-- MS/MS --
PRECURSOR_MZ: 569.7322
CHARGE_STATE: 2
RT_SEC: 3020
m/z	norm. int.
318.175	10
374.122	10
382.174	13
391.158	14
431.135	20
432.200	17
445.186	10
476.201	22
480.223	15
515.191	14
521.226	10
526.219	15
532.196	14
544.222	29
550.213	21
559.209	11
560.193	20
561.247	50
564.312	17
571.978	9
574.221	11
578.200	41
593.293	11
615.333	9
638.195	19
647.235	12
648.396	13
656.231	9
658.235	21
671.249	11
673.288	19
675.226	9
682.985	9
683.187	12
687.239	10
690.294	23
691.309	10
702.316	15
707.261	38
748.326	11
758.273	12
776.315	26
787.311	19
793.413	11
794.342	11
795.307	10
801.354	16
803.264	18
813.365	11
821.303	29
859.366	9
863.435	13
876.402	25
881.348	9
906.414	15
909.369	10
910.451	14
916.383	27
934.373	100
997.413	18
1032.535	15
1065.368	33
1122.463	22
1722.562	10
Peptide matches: {"DEEGFENLW": "99%"}
Theoretical neutral mass: 1137.4615 Da; Bonds covered: 6 of 8; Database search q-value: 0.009; Protein: Immunoglobulin heavy constant mu (IGHM, P01871); Protein's organism: Homo sapiens; Measured neutral mass: 1137.450 Da; Residues the ladder does not order: D1-E3
Peak identities:
- y(2)+, 318.175
- y(4)+, 561.247
- b(3)+, 374.122
- b(4)+, 431.135
- b(5)+, 578.200
- b(6)+, 707.261
- b(7)+, 821.303
- b(8)+, 934.373
- y(4)-NH3+, 544.222
- y(5)-H2O+, 690.294
- y(5)-NH3+, 691.309
- y(6)-NH3+, 748.326
- y(7)-H2O+, 876.402
- b(5)-H2O+, 560.193
- b(7)-H2O+, 803.264
- b(8)-H2O+, 916.383
- a(5)+, 550.213
- int FEN, 391.158

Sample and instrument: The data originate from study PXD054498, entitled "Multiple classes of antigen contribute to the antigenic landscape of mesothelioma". Organism of origin: Homo sapiens. The peptides were analyzed without enzymatic digestion. Source instrument: Bruker Daltonics timsTOF series.